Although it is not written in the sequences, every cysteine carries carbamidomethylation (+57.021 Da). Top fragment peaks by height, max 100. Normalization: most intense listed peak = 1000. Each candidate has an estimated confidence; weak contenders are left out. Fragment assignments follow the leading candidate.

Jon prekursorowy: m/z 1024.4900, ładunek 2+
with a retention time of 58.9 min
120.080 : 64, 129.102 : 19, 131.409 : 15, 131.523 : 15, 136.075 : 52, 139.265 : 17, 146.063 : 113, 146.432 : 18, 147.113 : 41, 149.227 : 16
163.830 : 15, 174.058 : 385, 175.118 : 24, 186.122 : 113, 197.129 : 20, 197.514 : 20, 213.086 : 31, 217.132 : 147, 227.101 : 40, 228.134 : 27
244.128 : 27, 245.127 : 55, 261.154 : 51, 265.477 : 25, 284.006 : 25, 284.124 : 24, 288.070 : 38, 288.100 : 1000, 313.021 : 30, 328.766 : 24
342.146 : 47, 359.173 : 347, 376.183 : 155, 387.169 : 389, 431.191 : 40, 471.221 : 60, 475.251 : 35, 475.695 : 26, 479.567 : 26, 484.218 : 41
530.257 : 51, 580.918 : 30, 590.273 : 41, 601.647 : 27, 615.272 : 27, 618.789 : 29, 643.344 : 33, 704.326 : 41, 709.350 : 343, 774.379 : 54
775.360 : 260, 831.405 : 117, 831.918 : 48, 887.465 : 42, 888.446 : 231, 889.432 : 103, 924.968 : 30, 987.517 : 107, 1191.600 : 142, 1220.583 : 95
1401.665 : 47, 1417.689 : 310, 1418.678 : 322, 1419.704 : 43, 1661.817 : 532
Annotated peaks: 120.080 imm. F, 129.102 y(1)-H2O, 146.063 a(1), 147.113 y(1), 174.058 b(1), 197.129 internal-VP, 217.132 internal-PF-CO, 227.101 internal-PE, 244.128 y(2)-NH3, 245.127 internal-PF, 261.154 y(2), 284.124 internal-PEG, 288.100 b(2), 359.173 a(3), 376.183 y(3), 387.169 b(3), 431.191 internal-FPEG, 471.221 internal-PFPE, 475.251 y(4), 484.218 b(4), 530.257 internal-PEGFV, 590.273 y(5), 643.344 internal-PEGFVI, 704.326 y(6), 709.350 y(13)^2, 774.379 y(14)-NH3^2, 775.360 y(7), 831.405 y(15)^2, 888.446 y(8), 987.517 y(9), 1191.600 y(11), 1417.689 y(13), 1661.817 y(15)
First choice: [Acetyl]-MNVPFPEGFVIANDVDNK
Certainty: 99%
Calculated monoisotopic mass: 2046.9721 Da
Explained intensity: 79%
Cleavages seen: 15 of 17
From protein: RNA cytosine C(5)-methyltransferase NSUN2 (NSUN2, Q08J23)
Taxon: Homo sapiens
Measured neutral mass: 2046.965 Da
Residues the ladder does not order: P6-E7, G8-F9

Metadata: Sampled organism(s): Homo sapiens. Precursor fragmentation: HCD.